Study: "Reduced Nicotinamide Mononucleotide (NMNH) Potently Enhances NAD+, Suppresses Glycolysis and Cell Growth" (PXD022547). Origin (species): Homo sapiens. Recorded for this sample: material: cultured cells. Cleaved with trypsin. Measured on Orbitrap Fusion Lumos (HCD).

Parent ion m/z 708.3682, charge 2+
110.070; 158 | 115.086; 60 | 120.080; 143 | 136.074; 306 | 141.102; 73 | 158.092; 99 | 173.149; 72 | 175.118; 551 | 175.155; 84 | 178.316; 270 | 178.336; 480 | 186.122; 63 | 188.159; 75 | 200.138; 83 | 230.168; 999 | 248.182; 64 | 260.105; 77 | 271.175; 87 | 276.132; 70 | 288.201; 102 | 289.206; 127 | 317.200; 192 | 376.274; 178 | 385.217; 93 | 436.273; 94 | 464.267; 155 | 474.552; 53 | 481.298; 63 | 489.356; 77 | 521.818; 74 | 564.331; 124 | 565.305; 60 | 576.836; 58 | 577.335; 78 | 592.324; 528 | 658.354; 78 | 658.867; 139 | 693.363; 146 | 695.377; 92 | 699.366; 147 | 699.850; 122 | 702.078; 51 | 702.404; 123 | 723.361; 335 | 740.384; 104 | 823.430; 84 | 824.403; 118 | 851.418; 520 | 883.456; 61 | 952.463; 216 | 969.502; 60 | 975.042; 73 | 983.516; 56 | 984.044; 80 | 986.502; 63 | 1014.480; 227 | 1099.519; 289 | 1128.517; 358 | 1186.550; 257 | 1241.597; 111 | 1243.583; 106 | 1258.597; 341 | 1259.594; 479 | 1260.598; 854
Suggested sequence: (+229.16)-SFQMQYNLR
Estimated confidence: high, 99%
Alternatives: none found
Mods: a TMT 6/10/11-plex tag on the N-terminus
Elemental formula: C60[13C]4H99N16[15N]O17S
Calculated monoisotopic mass: 1414.7230 Da
Protein match: Aspartate--tRNA ligase, mitochondrial (DARS2, Q6PI48)
Protein's organism: Homo sapiens
Neutral mass: 1414.722 Da
Order taken from the database: none
Marked peaks: immonium F 120.080; immonium Y 136.074; y(1)-NH3+ 158.092; y(1)+ 175.118; cleaved tag 230.168; internal QM 260.105; y(2)-NH3+ 271.175; internal FQ 276.132; y(2)+ 288.201; a(1)+ 289.206; b(1)+ 317.200; y(3)-NH3+ 385.217; a(2)+ 436.273; b(2)+ 464.267; a(3)+ 564.331; y(4)+ 565.305; b(3)+ 592.324; y(5)+ 693.363; p-NH3++ 699.850; b(4)+ 723.361; a(5)+ 823.430; y(6)+ 824.403; b(5)+ 851.418; y(7)+ 952.463; b(6)+ 1014.480; y(8)+ 1099.519; b(7)+ 1128.517; b(8)+ 1241.597